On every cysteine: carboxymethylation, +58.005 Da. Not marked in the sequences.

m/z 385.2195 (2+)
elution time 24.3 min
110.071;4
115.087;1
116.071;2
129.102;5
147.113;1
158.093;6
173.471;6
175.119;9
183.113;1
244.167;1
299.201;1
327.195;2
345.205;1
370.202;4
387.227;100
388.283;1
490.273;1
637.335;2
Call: KGPSAGPR
Confidence in the match: 0.90
Modifications: none
Error: +0.3 ppm
Share of listed intensity explained: 13%
Cleavages seen: 2 of 7
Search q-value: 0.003
Organism: Homo sapiens
Observed mass: 768.424 Da
Order not shown by the fragments: K1-S4, A5-P7
Interpreted peaks:
mz,ion
175.119,y1
158.093,y1-NH3
370.202,b4

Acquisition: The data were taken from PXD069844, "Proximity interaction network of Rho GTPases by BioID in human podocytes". The sample was obtained from Homo sapiens. Sample details: material: immortalized podocytes, streptavidin pulldown; treatment: BioID bait Rac1; genotype: wild type. Protease: trypsin. Instrument: Orbitrap Fusion.